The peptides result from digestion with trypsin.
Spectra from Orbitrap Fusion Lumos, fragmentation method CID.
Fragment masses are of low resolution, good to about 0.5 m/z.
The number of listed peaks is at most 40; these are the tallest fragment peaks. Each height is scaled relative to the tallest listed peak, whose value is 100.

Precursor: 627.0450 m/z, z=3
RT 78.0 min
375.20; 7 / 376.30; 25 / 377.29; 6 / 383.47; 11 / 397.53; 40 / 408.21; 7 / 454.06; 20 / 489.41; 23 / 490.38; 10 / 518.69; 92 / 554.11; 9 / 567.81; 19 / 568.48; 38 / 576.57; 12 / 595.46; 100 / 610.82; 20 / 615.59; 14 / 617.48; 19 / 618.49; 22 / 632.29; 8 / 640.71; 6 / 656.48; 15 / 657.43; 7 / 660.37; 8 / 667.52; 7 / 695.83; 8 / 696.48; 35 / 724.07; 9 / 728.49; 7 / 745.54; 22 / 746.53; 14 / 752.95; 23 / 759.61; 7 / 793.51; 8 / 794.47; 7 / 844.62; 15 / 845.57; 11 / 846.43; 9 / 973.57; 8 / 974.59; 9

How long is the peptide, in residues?
12 residues.

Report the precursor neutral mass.
Computed: 1878.113 Da. Method: (m/z − 1.00728) × 3.

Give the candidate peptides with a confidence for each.
1. [TMT6plex]-LNQAHLEVQQLK[TMT6plex], probability 0.99

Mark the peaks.
b7++ = 518.69, b5++ = 397.53, y1+ = 376.30, y2+ = 489.41, y4+ = 745.54, b6++ = 454.06, y3+ = 617.48, b8++ = 567.81, b4+ = 656.48, y5+ = 844.62, y4+ isotope = 746.53, y2+ isotope = 490.38, b10++ = 695.83, b5+ = 793.51, y6+ = 973.57, b4+ isotope = 657.43, y4-NH3+ = 728.49, y1+ isotope = 377.29

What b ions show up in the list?
b4, b5, b6, b7, b8 and b10.

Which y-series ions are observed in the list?
y1, y2, y3, y4, y5 and y6.

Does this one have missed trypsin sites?
There are none.

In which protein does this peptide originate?
Outer dense fiber protein 2 (ODF2, Q5BJF6), residues 522 to 533.